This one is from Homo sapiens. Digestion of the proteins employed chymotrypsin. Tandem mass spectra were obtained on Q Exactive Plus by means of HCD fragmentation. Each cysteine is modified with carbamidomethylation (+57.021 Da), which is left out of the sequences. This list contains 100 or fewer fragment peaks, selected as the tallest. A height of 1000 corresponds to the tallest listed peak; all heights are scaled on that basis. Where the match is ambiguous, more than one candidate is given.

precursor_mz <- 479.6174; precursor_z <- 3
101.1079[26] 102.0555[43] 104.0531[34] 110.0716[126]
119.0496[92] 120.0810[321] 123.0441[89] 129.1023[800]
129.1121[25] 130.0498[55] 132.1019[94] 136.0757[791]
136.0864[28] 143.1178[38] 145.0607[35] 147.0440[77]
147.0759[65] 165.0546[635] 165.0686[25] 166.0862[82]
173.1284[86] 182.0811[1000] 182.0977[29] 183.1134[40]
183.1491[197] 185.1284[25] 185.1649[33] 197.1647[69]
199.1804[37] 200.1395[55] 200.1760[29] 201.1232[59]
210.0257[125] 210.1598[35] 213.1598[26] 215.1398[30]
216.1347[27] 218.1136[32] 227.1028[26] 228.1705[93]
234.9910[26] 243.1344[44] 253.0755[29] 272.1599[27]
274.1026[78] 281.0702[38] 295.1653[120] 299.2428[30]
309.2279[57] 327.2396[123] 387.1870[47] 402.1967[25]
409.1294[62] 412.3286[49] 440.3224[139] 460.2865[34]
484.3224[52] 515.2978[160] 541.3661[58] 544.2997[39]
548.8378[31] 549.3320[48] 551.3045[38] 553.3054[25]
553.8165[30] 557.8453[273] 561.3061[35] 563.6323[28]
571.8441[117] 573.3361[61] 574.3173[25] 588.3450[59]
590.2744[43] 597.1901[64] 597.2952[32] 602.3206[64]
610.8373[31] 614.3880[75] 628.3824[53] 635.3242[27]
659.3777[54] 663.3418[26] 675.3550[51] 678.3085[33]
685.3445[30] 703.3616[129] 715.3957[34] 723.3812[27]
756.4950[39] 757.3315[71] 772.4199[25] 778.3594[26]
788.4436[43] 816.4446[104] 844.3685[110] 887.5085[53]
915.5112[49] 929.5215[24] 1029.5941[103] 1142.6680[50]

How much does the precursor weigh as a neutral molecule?
1435.830 Da, the result of (m/z minus 1.00728) times 3.

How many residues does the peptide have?
A total of 13 residues.

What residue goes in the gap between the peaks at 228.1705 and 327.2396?
With a residue mass of 99.0684, valine (V) matches the gap of 99.0691.

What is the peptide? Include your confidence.
1. KVVITSKSGEILY, probability 0.99

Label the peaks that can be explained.
y_1 182.0811 | imm(Y) 136.0757 | b_10^2+ 515.2978 | b_4 440.3224 | b_3 327.2396 | y_2 295.1653 | b_11^2+ 571.8441 | b_10 1029.5941 | b_2 228.1705 | int SGE 274.1026 | b_5 541.3661 | b_3-18 309.2279 | b_12^2+ 628.3824 | b_11 1142.6680 | a_4 412.3286 | int SGEI 387.1870 | imm(E) 102.0555 | b_7 756.4950 | b_2-18 210.1598 | a_3 299.2428 | a_2 200.1760 | a_1 101.1079 | y_6-18 663.3418 | int KSGE 402.1967

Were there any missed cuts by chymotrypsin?
1, namely after L12.

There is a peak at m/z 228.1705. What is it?
m/z 228.1705 is labelled b_2, which refers to the first 2 residues (KV), charge 1+.

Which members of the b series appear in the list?
b2, b3, b4, b5, b7, b10, b11 and b12.

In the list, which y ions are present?
y1 and y2.